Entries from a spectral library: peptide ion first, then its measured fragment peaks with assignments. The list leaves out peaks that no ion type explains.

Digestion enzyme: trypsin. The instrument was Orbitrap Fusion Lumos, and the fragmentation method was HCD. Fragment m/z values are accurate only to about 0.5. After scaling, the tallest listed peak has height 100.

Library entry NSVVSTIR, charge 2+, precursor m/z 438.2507
m/z: 175.14, int: 9, ann: y1+ / m/z: 184.07, int: 26, ann: b2-H2O+ / m/z: 202.05, int: 8, ann: b2+ /
m/z: 273.16, int: 9, ann: a3+ / m/z: 284.22, int: 3, ann: b3-NH3+ / m/z: 288.18, int: 4, ann: y2+ /
m/z: 301.22, int: 16, ann: b3+ / m/z: 371.24, int: 2, ann: y3-H2O+ / m/z: 389.30, int: 7, ann: y3+ /
m/z: 400.31, int: 2, ann: b4+ / m/z: 458.26, int: 3, ann: y4-H2O+ / m/z: 476.31, int: 54, ann: y4+ /
m/z: 477.32, int: 14, ann: y4+ iso1 / m/z: 557.36, int: 5, ann: y5-H2O+ / m/z: 575.40, int: 100, ann: y5+ /
m/z: 576.40, int: 29, ann: y5+ iso1 / m/z: 674.45, int: 30, ann: y6+ / m/z: 675.44, int: 11, ann: y6+ iso1
Confidence: high, 99%

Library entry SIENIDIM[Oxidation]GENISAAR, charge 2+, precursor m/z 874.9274
m/z: 173.10, int: 68, ann: a2+ / m/z: 175.14, int: 12, ann: y1+ / m/z: 201.15, int: 76, ann: b2+ /
m/z: 228.14, int: 12, ann: y2-H2O+ / m/z: 246.20, int: 13, ann: y2+ / m/z: 300.20, int: 56, ann: y3-NH3+ /
m/z: 330.17, int: 18, ann: b3+ / m/z: 404.22, int: 25, ann: y4+ / m/z: 427.19, int: 13, ann: b4-NH3+ /
m/z: 444.29, int: 28, ann: b4+ / m/z: 540.24, int: 17, ann: b5-NH3+ / m/z: 557.29, int: 26, ann: b5+ /
m/z: 631.38, int: 27, ann: y6+ / m/z: 632.43, int: 12, ann: y6+ iso1 / m/z: 672.33, int: 12, ann: b6+ /
m/z: 760.43, int: 11, ann: y7+ / m/z: 817.48, int: 71, ann: y8+ / m/z: 818.42, int: 26, ann: y8+ iso1 /
m/z: 964.51, int: 66, ann: y9+ / m/z: 965.48, int: 25, ann: y9+ iso1 / m/z: 1077.59, int: 34, ann: y10+ /
m/z: 1078.58, int: 13, ann: y10+ iso1 / m/z: 1192.66, int: 100, ann: y11+ / m/z: 1193.62, int: 42, ann: y11+ iso1 /
m/z: 1305.65, int: 20, ann: y12+ / m/z: 1419.74, int: 15, ann: y13+
Confidence: high, 99%

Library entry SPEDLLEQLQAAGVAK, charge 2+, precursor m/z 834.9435
m/z: 185.14, int: 20, ann: b2+ / m/z: 218.26, int: 18, ann: y2+ / m/z: 314.26, int: 25, ann: b3+ /
m/z: 374.28, int: 37, ann: y4+ / m/z: 427.20, int: 20, ann: y5-H2O+ / m/z: 429.19, int: 86, ann: b4+ /
m/z: 430.18, int: 14, ann: b4+ iso1 / m/z: 445.21, int: 40, ann: y5+ / m/z: 514.37, int: 43, ann: a5+ /
m/z: 516.34, int: 27, ann: y6+ / m/z: 524.24, int: 29, ann: b5-H2O+ / m/z: 542.33, int: 63, ann: b5+ /
m/z: 626.49, int: 16, ann: y7-H2O+ / m/z: 627.34, int: 48, ann: a6+ or y7-NH3+ / m/z: 644.32, int: 32, ann: y7+ /
m/z: 645.46, int: 17, ann: y7+ iso1 / m/z: 655.37, int: 28, ann: b6+ / m/z: 678.61, int: 18, ann: y13++ /
m/z: 757.49, int: 43, ann: y8+ / m/z: 758.45, int: 22, ann: y8+ iso1 / m/z: 784.44, int: 21, ann: b7+ /
m/z: 791.68, int: 24, ann: y15++ / m/z: 868.50, int: 16, ann: y9-NH3+ / m/z: 885.54, int: 46, ann: y9+ /
m/z: 886.57, int: 17, ann: y9+ iso1 / m/z: 912.48, int: 15, ann: b8+ / m/z: 997.52, int: 18, ann: y10-NH3+ or a9+ /
m/z: 1014.55, int: 100, ann: y10+ / m/z: 1015.55, int: 44, ann: y10+ iso1 / m/z: 1127.72, int: 82, ann: y11+ /
m/z: 1128.73, int: 36, ann: y11+ iso1 / m/z: 1240.78, int: 23, ann: y12+ / m/z: 1355.82, int: 54, ann: y13+ /
m/z: 1356.80, int: 33, ann: y13+ iso1 / m/z: 1484.78, int: 17, ann: y14+
Confidence: high, 99%

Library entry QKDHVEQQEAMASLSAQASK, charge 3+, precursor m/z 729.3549
m/z: 240.19, int: 14, ann: b2-NH3+ / m/z: 305.12, int: 14, ann: y3+ / m/z: 433.21, int: 23, ann: y4+ or b7++ /
m/z: 466.26, int: 11, ann: b12+++ / m/z: 497.39, int: 16, ann: y10++ or b8++ / m/z: 504.28, int: 20, ann: y5+ /
m/z: 588.51, int: 44, ann: b10-H2O++ or y12-H2O++ / m/z: 591.38, int: 44, ann: y6+ / m/z: 592.33, int: 16, ann: y6+ iso1 /
m/z: 597.47, int: 31, ann: y12++ or b10++ / m/z: 662.95, int: 11, ann: b11++ / m/z: 689.55, int: 100, ann: b12-H2O++ /
m/z: 698.69, int: 13, ann: b12++ / m/z: 704.41, int: 14, ann: y7+ / m/z: 791.51, int: 55, ann: y8+ /
m/z: 792.45, int: 22, ann: y8+ iso1 / m/z: 848.54, int: 12, ann: b7-NH3+ / m/z: 862.46, int: 46, ann: y9+ /
m/z: 863.44, int: 25, ann: y9+ iso1 / m/z: 993.63, int: 31, ann: y10+ or b8+ / m/z: 1020.52, int: 11, ann: b19++ or y19-H2O++ /
m/z: 1064.64, int: 21, ann: y11+ / m/z: 1193.51, int: 13, ann: y12+ or b10+
Confidence: high, 99%